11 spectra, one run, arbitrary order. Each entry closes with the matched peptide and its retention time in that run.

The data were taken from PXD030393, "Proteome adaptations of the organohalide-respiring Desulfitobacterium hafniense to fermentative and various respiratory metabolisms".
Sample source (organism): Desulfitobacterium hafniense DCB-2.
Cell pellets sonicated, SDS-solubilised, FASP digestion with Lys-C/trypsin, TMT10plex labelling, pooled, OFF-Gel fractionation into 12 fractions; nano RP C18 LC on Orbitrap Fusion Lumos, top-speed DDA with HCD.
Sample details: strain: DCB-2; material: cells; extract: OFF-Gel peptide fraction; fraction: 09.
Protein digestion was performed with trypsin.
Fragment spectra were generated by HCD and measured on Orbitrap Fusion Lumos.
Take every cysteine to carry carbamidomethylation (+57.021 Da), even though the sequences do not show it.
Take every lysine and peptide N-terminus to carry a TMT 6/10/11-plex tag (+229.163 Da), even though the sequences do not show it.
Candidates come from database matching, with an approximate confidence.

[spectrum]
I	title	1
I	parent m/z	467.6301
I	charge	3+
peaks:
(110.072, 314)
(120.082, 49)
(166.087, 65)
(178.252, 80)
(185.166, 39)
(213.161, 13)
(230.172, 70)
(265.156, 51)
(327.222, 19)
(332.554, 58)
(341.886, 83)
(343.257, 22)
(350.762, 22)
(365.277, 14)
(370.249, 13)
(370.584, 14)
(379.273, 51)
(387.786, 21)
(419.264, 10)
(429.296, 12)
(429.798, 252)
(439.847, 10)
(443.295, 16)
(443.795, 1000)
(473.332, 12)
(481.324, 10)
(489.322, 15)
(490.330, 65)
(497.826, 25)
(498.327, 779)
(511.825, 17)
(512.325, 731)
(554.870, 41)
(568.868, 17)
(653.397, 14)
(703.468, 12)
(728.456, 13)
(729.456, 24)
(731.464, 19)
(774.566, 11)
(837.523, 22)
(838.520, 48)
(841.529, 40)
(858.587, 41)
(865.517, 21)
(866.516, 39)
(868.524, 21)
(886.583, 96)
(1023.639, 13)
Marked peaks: 110.072: imm. H, 120.082: imm. F, 166.087: y1, 185.166: internal IV-CO, 213.161: internal IV, 230.172: intact tag, 265.156: y2, 343.257: b1, 350.762: b2++, 379.273: b3++, 443.795: b4++, 512.325: b5++, 568.868: b6++, 858.587: a4, 886.583: b4, 1023.639: b5
First choice: LKGEHIVF (99%)
Recorded at 84.2 min

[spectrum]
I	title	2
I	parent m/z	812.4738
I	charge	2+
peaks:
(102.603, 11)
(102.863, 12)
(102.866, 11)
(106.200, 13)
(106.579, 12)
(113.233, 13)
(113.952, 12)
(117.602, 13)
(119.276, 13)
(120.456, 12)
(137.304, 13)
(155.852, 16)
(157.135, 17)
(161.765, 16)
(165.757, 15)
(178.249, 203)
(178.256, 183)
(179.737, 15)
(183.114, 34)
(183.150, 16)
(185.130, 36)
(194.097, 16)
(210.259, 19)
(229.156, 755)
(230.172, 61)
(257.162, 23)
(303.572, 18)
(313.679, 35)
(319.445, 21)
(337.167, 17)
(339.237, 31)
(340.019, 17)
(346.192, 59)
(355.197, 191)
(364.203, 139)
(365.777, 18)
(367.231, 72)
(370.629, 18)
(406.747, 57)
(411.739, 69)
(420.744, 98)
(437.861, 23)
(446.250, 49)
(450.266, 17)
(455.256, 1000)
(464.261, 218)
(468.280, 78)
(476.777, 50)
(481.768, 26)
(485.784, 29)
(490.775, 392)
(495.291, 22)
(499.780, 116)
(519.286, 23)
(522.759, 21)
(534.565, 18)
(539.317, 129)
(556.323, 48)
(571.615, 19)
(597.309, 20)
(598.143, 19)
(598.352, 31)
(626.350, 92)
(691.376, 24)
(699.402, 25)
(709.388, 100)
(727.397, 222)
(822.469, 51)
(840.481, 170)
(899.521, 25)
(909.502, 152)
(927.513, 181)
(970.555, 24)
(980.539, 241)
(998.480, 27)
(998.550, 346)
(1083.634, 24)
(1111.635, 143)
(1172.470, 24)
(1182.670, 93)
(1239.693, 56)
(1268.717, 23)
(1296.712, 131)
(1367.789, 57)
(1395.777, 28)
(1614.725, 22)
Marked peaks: 157.135: internal AL-CO, 185.130: internal AL, 229.156: y2, 230.172: intact tag, 339.237: a1, 367.231: b1, 450.266: b2-H2O, 455.256: b7-H2O++, 464.261: b7++, 468.280: b2, 490.775: b8-H2O++, 499.780: b8++, 539.317: b3, 556.323: b9++, 598.352: a4, 626.350: b4, 699.402: a5, 709.388: b5-H2O, 727.397: b5, 822.469: b6-H2O, 840.481: b6, 899.521: a7, 909.502: b7-H2O, 927.513: b7, 970.555: a8, 980.539: b8-H2O, 998.550: b8, 1083.634: a9, 1111.635: b9, 1182.670: b10, 1239.693: b11, 1268.717: a12, 1296.712: b12, 1367.789: a13, 1395.777: b13
First choice: HTASTLSALAGGVPL (99%)
Recorded at 99.8 min

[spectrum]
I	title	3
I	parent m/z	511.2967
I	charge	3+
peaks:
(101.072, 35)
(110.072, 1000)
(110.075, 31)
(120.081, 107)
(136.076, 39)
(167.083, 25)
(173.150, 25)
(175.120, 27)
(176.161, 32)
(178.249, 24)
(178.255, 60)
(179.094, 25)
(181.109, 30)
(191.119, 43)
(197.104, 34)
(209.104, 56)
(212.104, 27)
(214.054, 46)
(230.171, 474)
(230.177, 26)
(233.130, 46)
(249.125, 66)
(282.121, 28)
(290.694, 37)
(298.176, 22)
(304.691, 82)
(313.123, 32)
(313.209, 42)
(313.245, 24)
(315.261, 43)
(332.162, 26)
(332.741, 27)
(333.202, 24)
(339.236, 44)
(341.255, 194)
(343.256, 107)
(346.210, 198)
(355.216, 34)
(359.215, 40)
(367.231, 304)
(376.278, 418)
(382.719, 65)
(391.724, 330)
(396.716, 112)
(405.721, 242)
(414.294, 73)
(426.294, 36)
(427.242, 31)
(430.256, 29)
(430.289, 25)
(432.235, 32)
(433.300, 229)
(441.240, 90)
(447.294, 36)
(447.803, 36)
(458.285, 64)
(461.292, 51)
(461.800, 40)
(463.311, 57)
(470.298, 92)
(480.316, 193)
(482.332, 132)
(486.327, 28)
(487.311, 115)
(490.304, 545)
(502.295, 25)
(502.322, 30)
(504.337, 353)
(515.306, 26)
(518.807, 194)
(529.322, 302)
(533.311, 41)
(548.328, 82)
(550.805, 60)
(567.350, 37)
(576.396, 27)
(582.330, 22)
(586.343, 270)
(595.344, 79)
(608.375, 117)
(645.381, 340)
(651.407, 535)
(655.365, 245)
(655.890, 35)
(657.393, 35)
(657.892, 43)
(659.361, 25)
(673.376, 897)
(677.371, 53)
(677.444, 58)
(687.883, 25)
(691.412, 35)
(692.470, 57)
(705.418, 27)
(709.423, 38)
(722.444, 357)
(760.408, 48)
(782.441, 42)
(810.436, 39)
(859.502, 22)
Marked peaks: 101.072: imm. Q, 110.072: imm. H, 120.081: imm. F, 181.109: internal HA-CO, 209.104: internal HA, 230.171: intact tag, 282.121: internal GSH, 315.261: a1, 343.256: b1, 376.278: y1, 396.716: b6-H2O++, 405.721: b6++, 414.294: b2, 430.256: y5++, 432.235: b7-H2O++, 441.240: b7++, 486.327: y2-H2O, 487.311: y2-NH3, 504.337: y2, 529.322: b3, 586.343: b4, 645.381: a5, 651.407: y3, 655.365: b5-H2O, 673.376: b5, 705.418: y4-NH3, 722.444: y4, 782.441: a6, 810.436: b6, 859.502: y5
First choice: LADGSHAFQK (99%)
Recorded at 68.7 min

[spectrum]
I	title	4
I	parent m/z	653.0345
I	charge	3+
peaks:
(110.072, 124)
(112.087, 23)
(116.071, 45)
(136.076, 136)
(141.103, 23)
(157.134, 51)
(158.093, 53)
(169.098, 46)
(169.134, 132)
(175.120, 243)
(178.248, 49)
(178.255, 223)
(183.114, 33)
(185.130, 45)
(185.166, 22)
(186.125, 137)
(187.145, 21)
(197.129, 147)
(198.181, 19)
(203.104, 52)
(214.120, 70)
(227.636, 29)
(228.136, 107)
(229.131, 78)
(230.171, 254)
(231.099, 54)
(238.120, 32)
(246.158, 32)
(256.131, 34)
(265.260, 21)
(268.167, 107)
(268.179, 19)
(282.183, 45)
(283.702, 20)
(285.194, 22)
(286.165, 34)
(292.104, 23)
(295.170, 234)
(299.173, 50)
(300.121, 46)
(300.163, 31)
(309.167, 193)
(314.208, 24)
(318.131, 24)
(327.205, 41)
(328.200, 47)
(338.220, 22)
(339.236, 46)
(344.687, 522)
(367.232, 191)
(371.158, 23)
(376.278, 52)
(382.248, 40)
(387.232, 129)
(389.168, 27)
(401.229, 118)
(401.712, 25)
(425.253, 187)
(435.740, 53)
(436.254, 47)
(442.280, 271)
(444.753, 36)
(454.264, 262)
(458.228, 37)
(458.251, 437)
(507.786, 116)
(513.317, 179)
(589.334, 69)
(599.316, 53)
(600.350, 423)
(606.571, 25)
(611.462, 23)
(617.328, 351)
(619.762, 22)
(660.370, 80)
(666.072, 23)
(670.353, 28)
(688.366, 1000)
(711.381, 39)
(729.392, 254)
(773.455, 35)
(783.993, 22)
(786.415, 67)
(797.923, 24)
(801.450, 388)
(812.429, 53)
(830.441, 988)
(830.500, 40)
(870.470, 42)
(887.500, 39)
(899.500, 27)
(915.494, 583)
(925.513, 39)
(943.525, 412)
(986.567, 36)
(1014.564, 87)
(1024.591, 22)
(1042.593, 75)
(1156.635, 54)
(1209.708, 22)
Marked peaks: 110.072: imm. H, 112.087: imm. R-NH3, 136.076: imm. Y, 141.103: internal AP-CO, 157.134: internal AL-CO, 158.093: y1-NH3, 169.098: internal AP, 169.134: internal PV-CO, 175.120: y1, 185.130: internal AL, 186.125: internal NV-CO, 197.129: internal PV, 203.104: internal TE-CO, 214.120: internal NV, 227.636: b2++, 228.136: internal LN, 229.131: y2-NH3, 230.171: intact tag, 231.099: internal TE, 238.120: internal SAP-H2O, 246.158: y2, 256.131: internal SAP, 268.167: internal APV, 299.173: internal ALN, 300.121: internal TES-H2O, 300.163: b3-H2O++, 309.167: b3++, 314.208: internal VIT, 318.131: internal TES, 327.205: internal LNV, 328.200: y3-NH3, 339.236: a1, 344.687: b4++, 367.232: b1, 389.168: internal TESA, 401.229: b5++, 425.253: y4-NH3, 436.254: b2-H2O, 442.280: y4, 454.264: b2, 458.251: b6++, 507.786: b7++, 513.317: y5, 589.334: a3, 599.316: b3-H2O, 600.350: y6, 617.328: b3, 660.370: a4, 670.353: b4-H2O, 688.366: b4, 711.381: y7-H2O, 729.392: y7, 773.455: a5, 797.923: b13-H2O++, 801.450: b5, 812.429: y8-H2O, 830.441: y8, 887.500: a6, 915.494: b6, 925.513: y9-H2O, 943.525: y9, 986.567: a7, 1014.564: b7, 1024.591: y10-H2O, 1042.593: y10, 1156.635: y11
First choice: HSYALNVITESAPVAR (99%)
Recorded at 82.0 min

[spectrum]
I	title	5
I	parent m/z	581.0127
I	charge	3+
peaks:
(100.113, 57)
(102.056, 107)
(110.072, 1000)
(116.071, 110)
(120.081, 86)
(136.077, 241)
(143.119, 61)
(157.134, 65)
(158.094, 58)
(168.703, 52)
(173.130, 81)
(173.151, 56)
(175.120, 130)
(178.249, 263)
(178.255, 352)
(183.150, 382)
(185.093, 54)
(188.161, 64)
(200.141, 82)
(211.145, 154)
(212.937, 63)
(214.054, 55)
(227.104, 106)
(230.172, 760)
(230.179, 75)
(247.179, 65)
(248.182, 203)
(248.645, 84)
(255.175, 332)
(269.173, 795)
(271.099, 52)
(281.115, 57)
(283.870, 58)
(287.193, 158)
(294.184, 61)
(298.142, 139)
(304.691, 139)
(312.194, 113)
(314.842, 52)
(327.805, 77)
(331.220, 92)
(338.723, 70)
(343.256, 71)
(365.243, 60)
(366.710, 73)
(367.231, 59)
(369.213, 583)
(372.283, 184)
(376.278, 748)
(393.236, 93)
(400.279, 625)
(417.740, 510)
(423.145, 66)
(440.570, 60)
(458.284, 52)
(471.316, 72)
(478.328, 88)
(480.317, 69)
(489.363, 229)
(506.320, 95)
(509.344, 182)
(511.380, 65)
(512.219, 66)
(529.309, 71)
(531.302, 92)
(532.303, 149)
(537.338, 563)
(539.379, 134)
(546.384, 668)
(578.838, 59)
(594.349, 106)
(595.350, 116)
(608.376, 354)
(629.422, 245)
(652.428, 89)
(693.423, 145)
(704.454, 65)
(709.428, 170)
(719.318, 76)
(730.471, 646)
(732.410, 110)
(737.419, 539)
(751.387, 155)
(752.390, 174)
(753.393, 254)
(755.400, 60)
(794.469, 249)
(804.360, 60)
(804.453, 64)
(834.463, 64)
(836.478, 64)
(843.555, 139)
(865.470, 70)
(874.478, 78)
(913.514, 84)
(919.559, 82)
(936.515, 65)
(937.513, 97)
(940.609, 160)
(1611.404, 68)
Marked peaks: 102.056: imm. E, 110.072: imm. H, 183.150: internal PI-CO, 211.145: internal PI, 227.104: internal EP, 230.172: intact tag, 269.173: b3++, 287.193: b1, 294.184: internal PIT-H2O, 298.142: internal AEP, 304.691: b4++, 312.194: internal PIT, 369.213: b5++, 372.283: a2, 376.278: y1, 400.279: b2, 417.740: b6++, 489.363: y2, 509.344: a3, 537.338: b3, 546.384: y3, 608.376: b4, 629.422: y4-CH4SO, 693.423: y4, 709.428: a5, 730.471: y5-CH4SO, 737.419: b5, 794.469: y5, 843.555: y6-CH4SO, 940.609: y7-CH4SO
First choice: GIHAEPITM[Oxidation]GLK (99%)
Recorded at 75.3 min

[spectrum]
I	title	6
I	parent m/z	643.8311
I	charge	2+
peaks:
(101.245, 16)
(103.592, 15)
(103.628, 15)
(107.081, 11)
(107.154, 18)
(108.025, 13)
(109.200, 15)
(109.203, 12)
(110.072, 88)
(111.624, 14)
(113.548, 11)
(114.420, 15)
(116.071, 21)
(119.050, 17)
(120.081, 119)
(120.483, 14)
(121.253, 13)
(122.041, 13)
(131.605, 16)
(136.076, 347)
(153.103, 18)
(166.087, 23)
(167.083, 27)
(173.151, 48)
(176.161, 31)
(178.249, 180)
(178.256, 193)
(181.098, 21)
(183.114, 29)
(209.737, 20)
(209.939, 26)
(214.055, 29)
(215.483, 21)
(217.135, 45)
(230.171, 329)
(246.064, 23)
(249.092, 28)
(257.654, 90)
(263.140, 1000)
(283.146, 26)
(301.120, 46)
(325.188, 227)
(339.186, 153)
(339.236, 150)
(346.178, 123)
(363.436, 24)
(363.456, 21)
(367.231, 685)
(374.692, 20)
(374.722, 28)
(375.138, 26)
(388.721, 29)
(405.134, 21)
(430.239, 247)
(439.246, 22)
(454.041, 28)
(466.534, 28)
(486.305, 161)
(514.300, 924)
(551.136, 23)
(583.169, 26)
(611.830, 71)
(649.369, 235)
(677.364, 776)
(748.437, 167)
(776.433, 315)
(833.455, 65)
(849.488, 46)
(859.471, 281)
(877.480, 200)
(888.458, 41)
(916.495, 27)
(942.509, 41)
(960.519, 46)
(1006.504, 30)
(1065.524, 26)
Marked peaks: 110.072: imm. H, 120.081: imm. F, 136.076: imm. Y, 166.087: y1, 230.171: intact tag, 249.092: internal TM[Oxidation], 263.140: y2, 339.236: a1, 346.178: y3-CH4SO, 367.231: b1, 388.721: b4++, 430.239: b5-H2O++, 439.246: b5++, 486.305: a2, 514.300: b2, 611.830: precursor-CH4SO++, 649.369: a3, 677.364: b3, 748.437: a4, 776.433: b4, 849.488: a5, 859.471: b5-H2O, 877.480: b5, 960.519: b6-CH4SO, 1006.504: b6-H2O
First choice: HFYVTM[Oxidation]PF (99%)
Recorded at 91.8 min

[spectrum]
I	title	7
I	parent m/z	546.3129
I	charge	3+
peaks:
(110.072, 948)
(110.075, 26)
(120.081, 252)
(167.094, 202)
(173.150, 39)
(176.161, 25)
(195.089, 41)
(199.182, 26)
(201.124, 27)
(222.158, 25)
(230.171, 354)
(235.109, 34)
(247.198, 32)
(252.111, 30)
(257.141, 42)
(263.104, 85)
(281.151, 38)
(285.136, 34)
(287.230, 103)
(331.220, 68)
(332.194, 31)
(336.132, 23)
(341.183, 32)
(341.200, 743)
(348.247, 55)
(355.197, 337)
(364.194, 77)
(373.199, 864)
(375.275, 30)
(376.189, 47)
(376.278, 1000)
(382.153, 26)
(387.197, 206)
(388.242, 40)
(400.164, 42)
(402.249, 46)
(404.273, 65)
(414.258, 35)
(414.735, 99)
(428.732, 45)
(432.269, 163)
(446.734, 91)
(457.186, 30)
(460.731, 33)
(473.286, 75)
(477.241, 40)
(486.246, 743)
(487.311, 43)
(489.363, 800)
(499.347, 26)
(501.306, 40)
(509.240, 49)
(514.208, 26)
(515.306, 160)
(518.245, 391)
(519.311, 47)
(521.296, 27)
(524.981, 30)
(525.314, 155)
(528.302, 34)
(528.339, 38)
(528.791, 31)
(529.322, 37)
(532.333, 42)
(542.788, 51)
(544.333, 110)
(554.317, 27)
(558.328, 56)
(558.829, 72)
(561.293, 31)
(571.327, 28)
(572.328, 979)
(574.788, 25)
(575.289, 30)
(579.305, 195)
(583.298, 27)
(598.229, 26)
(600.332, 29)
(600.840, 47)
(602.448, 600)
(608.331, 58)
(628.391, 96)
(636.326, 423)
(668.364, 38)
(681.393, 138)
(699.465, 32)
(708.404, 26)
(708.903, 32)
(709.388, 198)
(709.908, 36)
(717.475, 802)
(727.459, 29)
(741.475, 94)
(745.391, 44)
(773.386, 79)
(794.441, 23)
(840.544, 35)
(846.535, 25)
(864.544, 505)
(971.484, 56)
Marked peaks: 110.072: imm. H, 120.081: imm. F, 167.094: internal GH-CO, 195.089: internal GH, 230.171: intact tag, 235.109: internal FD-CO, 257.141: internal HF-CO, 263.104: internal FD, 285.136: internal HF, 331.220: b1, 376.189: internal FDL, 376.278: y1, 387.197: b5++, 400.164: internal HFD, 404.273: a2, 414.258: b2-H2O, 432.269: b2, 457.186: internal GHFD, 460.731: b6++, 489.363: y2, 501.306: y6++, 509.240: b7-H2O++, 515.306: b3-CH4SO, 518.245: b7++, 524.981: precursor-CH4SO+++, 561.293: b3-H2O, 572.328: b4-CH4SO, 574.788: b8++, 575.289: b8++ isotope, 579.305: b3, 602.448: y3, 608.331: a4, 636.326: b4, 699.465: y4-H2O, 709.388: b5-CH4SO, 717.475: y4, 745.391: a5, 773.386: b5, 846.535: y5-H2O, 864.544: y5, 971.484: b7-CH4SO
First choice: TTM[Oxidation]GHFDLIK (99%)
Recorded at 78.2 min

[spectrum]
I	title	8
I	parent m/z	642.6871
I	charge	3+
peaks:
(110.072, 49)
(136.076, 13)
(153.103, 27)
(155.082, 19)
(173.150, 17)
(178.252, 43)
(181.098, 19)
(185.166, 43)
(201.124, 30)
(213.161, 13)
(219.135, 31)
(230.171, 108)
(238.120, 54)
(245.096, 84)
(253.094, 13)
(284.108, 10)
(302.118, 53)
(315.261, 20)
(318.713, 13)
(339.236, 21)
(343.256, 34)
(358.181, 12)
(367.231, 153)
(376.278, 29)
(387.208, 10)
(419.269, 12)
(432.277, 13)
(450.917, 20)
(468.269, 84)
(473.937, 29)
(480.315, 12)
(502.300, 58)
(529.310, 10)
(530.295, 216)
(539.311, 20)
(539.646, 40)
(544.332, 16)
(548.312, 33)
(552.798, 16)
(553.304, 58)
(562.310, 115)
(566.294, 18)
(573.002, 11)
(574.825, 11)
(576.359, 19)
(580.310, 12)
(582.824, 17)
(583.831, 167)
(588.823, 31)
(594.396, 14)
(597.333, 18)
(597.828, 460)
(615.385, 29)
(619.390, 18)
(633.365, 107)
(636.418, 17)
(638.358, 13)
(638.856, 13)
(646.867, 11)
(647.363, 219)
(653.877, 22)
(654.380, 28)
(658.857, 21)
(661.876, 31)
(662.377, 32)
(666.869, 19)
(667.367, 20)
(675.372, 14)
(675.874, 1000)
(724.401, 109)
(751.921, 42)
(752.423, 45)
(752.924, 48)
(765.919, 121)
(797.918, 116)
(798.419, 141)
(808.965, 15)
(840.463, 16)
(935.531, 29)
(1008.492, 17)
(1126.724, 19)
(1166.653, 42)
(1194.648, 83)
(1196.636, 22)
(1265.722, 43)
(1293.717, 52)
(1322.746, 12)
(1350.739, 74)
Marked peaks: 110.072: imm. H, 155.082: internal GP, 185.166: internal LV-CO, 201.124: y2-H2O, 213.161: internal LV, 219.135: y2, 230.171: intact tag, 245.096: internal PM[Oxidation], 302.118: internal GPM[Oxidation], 315.261: a1, 318.713: b3++, 343.256: b1, 358.181: internal PM[Oxidation]L, 468.269: b6++, 480.315: b2, 553.304: b8-H2O++, 562.310: b8++, 588.823: b9-H2O++, 597.828: b9++, 619.390: b3-NH3, 636.418: b3, 638.358: b10-H2O++, 638.856: b10-NH3++, 647.363: b10++, 666.869: b11-H2O++, 667.367: b11-NH3++, 675.874: b11++, 724.401: b12++, 797.918: b13++, 798.419: b13++ isotope, 935.531: b6, 1166.653: a9, 1194.648: b9, 1265.722: a10, 1293.717: b10, 1322.746: a11, 1350.739: b11
First choice: IHRPSDTSAVGPM[Oxidation]LVT (98%)
Recorded at 72.0 min

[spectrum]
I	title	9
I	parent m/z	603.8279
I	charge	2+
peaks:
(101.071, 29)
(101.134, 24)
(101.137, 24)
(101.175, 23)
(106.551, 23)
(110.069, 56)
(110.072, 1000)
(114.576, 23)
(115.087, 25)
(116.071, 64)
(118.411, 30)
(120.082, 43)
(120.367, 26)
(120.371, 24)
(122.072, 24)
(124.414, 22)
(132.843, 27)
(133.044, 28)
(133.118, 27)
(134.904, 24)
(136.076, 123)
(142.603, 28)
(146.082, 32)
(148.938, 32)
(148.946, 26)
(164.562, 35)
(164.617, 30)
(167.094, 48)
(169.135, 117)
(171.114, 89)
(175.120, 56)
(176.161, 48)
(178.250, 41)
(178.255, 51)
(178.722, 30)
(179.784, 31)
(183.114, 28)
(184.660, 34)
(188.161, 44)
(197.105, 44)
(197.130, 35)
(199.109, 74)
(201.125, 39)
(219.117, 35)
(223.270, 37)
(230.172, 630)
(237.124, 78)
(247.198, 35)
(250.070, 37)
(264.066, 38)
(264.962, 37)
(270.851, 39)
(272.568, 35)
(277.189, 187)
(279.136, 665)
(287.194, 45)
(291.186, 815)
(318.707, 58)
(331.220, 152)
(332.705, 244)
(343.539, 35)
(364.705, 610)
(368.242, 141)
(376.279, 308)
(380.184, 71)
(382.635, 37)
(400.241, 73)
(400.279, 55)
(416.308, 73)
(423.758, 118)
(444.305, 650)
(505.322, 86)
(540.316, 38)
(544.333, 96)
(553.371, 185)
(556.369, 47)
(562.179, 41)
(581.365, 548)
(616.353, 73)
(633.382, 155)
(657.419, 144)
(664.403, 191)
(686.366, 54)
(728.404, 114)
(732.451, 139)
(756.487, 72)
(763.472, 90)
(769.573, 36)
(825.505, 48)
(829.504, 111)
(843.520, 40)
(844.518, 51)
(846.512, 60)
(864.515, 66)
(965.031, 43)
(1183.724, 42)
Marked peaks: 110.072: imm. H, 136.076: imm. Y, 230.172: intact tag, 279.136: y2, 331.220: b1, 364.705: b4++, 380.184: y3, 416.308: a2, 444.305: b2, 553.371: a3, 581.365: b3, 664.403: b4-CH4SO, 728.404: b4, 763.472: b5-CH4SO, 864.515: b6-CH4SO
First choice: TLHM[Oxidation]VTPY (98%)
Recorded at 70.0 min

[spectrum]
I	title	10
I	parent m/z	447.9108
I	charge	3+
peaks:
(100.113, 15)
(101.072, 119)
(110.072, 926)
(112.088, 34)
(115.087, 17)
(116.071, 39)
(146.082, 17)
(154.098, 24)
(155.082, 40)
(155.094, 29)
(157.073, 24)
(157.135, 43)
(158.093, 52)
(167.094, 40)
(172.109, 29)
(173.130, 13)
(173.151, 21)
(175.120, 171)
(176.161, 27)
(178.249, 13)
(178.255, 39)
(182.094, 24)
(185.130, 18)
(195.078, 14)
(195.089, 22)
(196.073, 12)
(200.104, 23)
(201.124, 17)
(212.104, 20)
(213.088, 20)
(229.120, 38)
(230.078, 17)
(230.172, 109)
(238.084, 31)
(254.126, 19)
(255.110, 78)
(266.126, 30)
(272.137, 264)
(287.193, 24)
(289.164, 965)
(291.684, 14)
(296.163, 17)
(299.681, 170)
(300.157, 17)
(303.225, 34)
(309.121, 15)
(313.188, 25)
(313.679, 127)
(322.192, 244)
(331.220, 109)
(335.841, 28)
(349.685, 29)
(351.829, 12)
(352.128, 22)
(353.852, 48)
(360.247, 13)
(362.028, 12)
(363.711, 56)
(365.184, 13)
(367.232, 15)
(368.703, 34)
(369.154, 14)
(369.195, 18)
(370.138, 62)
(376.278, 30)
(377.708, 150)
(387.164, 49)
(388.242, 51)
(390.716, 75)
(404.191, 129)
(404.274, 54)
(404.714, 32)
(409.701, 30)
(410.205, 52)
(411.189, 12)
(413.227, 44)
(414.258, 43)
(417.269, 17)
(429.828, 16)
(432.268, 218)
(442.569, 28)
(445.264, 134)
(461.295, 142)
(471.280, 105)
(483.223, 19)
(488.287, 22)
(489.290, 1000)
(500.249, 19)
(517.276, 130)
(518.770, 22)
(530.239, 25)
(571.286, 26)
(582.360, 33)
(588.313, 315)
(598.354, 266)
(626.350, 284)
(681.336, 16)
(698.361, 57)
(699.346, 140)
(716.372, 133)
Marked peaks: 101.072: imm. Q, 110.072: imm. H, 112.088: imm. R-NH3, 157.135: internal AL-CO, 158.093: y1-NH3, 167.094: internal GH-CO, 172.109: internal QA-CO, 175.120: y1, 185.130: internal AL, 195.089: internal GH, 200.104: internal QA, 201.124: internal LD-CO, 229.120: internal LD, 230.078: internal DN, 230.172: intact tag, 266.126: internal HQ, 272.137: y2-NH3, 289.164: y2, 300.157: internal ALD, 303.225: a1, 313.188: internal QAL, 313.679: b4++, 331.220: b1, 349.685: y6-H2O++, 368.703: b5-H2O++, 369.195: b5-NH3++, 377.708: b5++, 387.164: y3-NH3, 404.191: y3, 404.274: a2, 404.714: b6-NH3++, 413.227: b6++, 414.258: b2-H2O, 432.268: b2, 461.295: a3, 471.280: b3-H2O, 489.290: b3, 500.249: y4-NH3, 517.276: y4, 518.770: b8-NH3++, 571.286: y5-NH3, 588.313: y5, 598.354: a4, 626.350: b4, 698.361: y6-H2O, 699.346: y6-NH3, 716.372: y6
First choice: TTGHQALDNR (99%)
Recorded at 40.0 min

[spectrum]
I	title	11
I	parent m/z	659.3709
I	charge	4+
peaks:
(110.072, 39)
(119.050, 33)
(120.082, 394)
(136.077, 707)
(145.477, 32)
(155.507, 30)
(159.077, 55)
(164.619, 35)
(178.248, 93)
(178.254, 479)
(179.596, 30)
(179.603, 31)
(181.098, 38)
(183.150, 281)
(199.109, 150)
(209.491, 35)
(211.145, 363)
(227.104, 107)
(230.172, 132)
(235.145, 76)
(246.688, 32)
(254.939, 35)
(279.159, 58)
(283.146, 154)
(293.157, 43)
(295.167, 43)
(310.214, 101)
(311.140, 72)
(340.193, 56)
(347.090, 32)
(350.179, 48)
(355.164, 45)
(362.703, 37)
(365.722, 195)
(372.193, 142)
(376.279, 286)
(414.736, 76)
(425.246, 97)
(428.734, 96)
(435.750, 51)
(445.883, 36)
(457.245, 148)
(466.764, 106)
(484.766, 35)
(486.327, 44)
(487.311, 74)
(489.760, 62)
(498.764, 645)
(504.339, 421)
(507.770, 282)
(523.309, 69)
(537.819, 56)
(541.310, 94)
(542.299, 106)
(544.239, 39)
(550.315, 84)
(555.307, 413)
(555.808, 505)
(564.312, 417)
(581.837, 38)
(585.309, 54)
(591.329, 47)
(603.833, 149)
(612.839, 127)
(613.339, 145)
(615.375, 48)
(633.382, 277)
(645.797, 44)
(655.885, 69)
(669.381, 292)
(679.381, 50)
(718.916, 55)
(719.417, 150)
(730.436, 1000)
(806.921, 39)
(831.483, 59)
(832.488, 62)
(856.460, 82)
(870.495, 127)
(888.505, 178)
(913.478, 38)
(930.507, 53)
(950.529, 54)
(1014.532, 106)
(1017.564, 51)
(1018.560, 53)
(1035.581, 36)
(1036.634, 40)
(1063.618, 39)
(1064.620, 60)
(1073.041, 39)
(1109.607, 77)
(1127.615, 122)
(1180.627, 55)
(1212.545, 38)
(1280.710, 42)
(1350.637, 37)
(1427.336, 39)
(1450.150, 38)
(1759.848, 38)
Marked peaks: 110.072: imm. H, 120.082: imm. F, 136.077: imm. Y, 159.077: internal TG, 181.098: internal TP-H2O, 183.150: internal LP-CO, 199.109: internal TP, 211.145: internal LP, 227.104: internal PE, 230.172: intact tag, 283.146: internal YF-CO, 293.157: b3++, 310.214: internal PIV, 311.140: internal YF, 355.164: internal PEQ, 365.722: y4++, 372.193: b5++, 376.279: y1, 428.734: b6++, 435.750: y6-H2O++, 457.245: b7++, 486.327: y2-H2O, 487.311: y2-NH3, 498.764: b8-H2O++, 504.339: y2, 507.770: b8++, 555.307: b9-H2O++, 555.808: b9-H2O++ isotope, 564.312: b9++, 585.309: b3, 603.833: b10-H2O++, 612.839: b10++, 613.339: b10++ isotope, 615.375: y3-H2O, 633.382: y3, 669.381: b11++, 679.381: b5-CH4SO, 718.916: b12++, 730.436: y4, 831.483: y5, 832.488: y5 isotope, 856.460: b6, 870.495: y6-H2O, 888.505: y6, 913.478: b7, 950.529: b8-CH4SO, 1014.532: b8, 1017.564: y7-H2O, 1018.560: y7-H2O isotope, 1035.581: y7, 1063.618: b9-CH4SO, 1109.607: b9-H2O, 1127.615: b9, 1180.627: y8-H2O
First choice: M[Oxidation]AHTGIGTLPIVYFGTPEQK (95%)
Recorded at 102.0 min